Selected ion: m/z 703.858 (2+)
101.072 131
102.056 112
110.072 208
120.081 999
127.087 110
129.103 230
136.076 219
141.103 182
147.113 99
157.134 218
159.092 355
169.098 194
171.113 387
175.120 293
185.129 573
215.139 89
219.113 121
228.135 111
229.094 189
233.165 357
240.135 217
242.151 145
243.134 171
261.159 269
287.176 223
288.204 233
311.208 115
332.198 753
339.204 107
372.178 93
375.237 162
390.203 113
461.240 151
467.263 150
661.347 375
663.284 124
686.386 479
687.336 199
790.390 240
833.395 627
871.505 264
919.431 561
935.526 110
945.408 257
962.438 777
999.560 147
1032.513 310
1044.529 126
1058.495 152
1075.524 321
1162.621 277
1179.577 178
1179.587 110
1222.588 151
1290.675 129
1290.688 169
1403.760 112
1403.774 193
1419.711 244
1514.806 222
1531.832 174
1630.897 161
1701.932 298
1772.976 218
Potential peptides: {"IAFLEEPC[+57.0215]K[+43.0058]TR": "toss-up"}
Neutral mass: 1405.701 Da
Fragment assignments: [(175.12, "y(1)+"), (833.40, "y(6)+"), (962.44, "y(7)+"), (1075.52, "y(8)+"), (1222.59, "y(9)+"), (185.13, "b(2)+"), (332.20, "b(3)+"), (945.41, "y(7)-NH3+"), (1058.50, "y(8)-NH3+"), (157.13, "a(2)+"), (372.18, "internal LEE"), (390.20, "internal FLE"), (461.24, "internal AFLE"), (102.06, "immonium E"), (120.08, "immonium F")]

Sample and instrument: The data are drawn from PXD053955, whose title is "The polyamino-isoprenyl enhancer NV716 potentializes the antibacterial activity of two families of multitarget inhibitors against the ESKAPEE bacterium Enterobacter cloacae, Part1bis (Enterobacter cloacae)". Material from Enterobacter cloacae was analysed. Sample details: strain: ATCC 23355; material: cell lysate; extract: streptavidin enrichment of click-labelled proteins. Digestion was done with trypsin. Instrument of acquisition: Q Exactive Plus. Fragments with a clear isotope pattern were recalculated as singly charged ions.